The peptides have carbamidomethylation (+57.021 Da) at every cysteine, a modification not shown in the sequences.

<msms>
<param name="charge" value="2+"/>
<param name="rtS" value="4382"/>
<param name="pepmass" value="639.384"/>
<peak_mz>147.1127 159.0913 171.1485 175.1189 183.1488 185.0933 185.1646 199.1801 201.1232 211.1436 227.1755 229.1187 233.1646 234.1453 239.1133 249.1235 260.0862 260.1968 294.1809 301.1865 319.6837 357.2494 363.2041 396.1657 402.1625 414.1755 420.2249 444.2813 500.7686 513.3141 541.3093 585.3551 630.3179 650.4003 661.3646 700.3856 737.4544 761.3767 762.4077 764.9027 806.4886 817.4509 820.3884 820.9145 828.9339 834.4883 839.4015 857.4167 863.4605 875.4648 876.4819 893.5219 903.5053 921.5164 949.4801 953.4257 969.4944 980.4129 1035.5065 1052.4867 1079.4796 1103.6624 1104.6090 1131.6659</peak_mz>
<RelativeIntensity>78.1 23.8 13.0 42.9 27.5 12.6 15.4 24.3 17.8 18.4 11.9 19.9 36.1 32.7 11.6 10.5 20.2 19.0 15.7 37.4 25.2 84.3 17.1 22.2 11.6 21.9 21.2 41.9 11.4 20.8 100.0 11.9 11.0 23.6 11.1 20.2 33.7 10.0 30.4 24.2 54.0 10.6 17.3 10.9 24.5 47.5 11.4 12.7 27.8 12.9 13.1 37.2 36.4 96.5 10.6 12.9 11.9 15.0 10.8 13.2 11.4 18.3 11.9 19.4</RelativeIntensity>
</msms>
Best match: REAALPPVSPLK
Conf.: confident
Mods: none | Chemical formula: C58H100N16O16 | Backbone bonds with an ion: 6 of 11 | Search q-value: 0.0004 | Protein: Eukaryotic translation initiation factor 4 gamma 1 (EIF4G1, Q04637) | Location: 1223-1234 | Residues whose order the peaks leave open: R1-L5, P7-V8
Matched peaks: 147.1127 -> y1, 260.1968 -> y2, 294.1809 -> internal-PPV, 319.6837 -> b6²⁺, 357.2494 -> y3, 444.2813 -> y4, 513.3141 -> a5, 541.3093 -> b5, 737.4544 -> y7, 806.4886 -> a8, 817.4509 -> b8-NH3, 834.4883 -> b8, 893.5219 -> a9, 903.5053 -> b9-H2O, 921.5164 -> b9

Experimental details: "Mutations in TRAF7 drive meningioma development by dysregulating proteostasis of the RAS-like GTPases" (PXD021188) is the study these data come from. Taxonomy: Homo sapiens. The peptides result from digestion with trypsin. For these measurements the instrument was Q Exactive HF.